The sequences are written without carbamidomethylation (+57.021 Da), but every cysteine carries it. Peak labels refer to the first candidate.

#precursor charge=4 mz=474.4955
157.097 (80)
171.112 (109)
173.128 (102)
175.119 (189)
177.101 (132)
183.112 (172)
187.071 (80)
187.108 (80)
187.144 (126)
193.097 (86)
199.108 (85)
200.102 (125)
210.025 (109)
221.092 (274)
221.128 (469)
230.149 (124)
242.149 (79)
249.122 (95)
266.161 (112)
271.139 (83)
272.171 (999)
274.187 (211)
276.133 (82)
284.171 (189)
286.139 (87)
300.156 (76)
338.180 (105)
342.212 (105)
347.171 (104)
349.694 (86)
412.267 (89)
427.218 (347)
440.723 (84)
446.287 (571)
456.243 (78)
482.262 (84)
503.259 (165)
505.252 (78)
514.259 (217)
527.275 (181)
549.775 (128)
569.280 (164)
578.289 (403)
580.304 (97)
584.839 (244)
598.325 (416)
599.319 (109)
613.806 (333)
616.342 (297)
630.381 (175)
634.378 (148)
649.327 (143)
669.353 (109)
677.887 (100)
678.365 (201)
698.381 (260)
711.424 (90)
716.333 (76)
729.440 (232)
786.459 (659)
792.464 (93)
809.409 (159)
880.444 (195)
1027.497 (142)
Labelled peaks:
284.171,y2
412.267,y3
678.365,y5
809.409,y6
880.444,y7
440.723,y7^2
1027.497,y8
514.259,y8^2
549.775,y9^2
578.289,y10^2
613.806,y11^2
649.327,y12^2
157.097,b2
286.139,b3
456.243,b5
527.275,b6
598.325,b7
669.353,b8
266.161,y2-18
505.252,y8-18^2
569.280,y10-18^2
200.102,int. GAA
242.149,int. LGA
271.139,int. GAAA
276.133,int. GAF
300.156,int. GEL
347.171,int. AGAF
Possible sequences:
1) VGELGAAAAGAFAMHEKHK: 99%
Formula: C83H131N25O24S
Theoretical neutral mass: 1893.9520 Da
Precursor error: +0.5 ppm
Backbone bonds with an ion: 14 of 18
Precursor neutral mass: 1893.953 Da
Residues the ladder does not order: V1-G2, L4-G5, H15-E16, H18-K19

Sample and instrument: Sample: Nicotiana benthamiana. Sample details: material: leaf; treatment: vehicle (DMSO). Proteins were cut into peptides with trypsin. Fragment spectra were generated by HCD and measured on Q Exactive.